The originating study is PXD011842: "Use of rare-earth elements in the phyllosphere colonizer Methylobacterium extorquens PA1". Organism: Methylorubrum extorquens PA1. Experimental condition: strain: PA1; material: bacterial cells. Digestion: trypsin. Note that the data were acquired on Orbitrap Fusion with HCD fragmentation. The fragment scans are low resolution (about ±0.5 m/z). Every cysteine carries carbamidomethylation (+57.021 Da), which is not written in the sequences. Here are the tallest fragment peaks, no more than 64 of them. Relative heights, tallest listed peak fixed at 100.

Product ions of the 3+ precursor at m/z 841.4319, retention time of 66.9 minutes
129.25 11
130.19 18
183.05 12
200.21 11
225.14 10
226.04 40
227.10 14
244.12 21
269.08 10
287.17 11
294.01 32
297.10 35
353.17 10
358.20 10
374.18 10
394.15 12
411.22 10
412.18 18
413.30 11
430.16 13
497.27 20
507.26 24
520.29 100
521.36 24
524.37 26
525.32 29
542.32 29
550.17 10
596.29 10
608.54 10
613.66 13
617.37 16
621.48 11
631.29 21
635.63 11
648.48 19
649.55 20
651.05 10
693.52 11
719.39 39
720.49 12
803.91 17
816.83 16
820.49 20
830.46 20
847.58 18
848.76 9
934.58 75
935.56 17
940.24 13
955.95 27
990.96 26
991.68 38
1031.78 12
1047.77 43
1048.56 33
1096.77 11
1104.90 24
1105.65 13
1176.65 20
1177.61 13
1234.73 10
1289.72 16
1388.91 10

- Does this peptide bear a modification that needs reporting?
  Modifications to report: none.

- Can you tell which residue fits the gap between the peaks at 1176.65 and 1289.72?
  Difference 113.07, in line with leucine or isoleucine (L/I) (residue mass 113.08).

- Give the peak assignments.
  294.01 y2 | 520.29 y4 | 648.48 y5 | 719.39 y6 | 847.58 y7 | 934.58 y8 | 1176.65 y10 | 1289.72 y11 | 1388.91 y12 | 816.83 y14++ | 955.95 y16++ | 990.96 y17++ | 1047.77 y18++ | 1104.90 y19++ | 244.12 b3 | 542.32 b6 | 617.37 b12++ | 631.29 y5-NH3 | 830.46 y7-NH3 | 297.10 b4-H2O | 411.22 b5-H2O | 412.18 b5-NH3 | 525.32 b6-NH3 | 596.29 b7-NH3 | 608.54 b12-H2O++ | 287.17 a4 | 524.37 y9++ or b6-H2O | 521.36 y4 isotope | 720.49 y6 isotope | 848.76 y7 isotope | 935.56 y8 isotope | 1177.61 y10 isotope

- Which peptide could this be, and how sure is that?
  * AATANIAYDDKVIELSQAQPEFK - almost certain, 99%

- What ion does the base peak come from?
  The signal at m/z 520.29 corresponds to y4, namely the last 4 residues (PEFK), charge 1+.

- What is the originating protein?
  Lytic murein transglycosylase (BK022_13085, A0A1S1P5H7), residues 51 to 73; the same sequence is also encoded elsewhere (other genes: 1).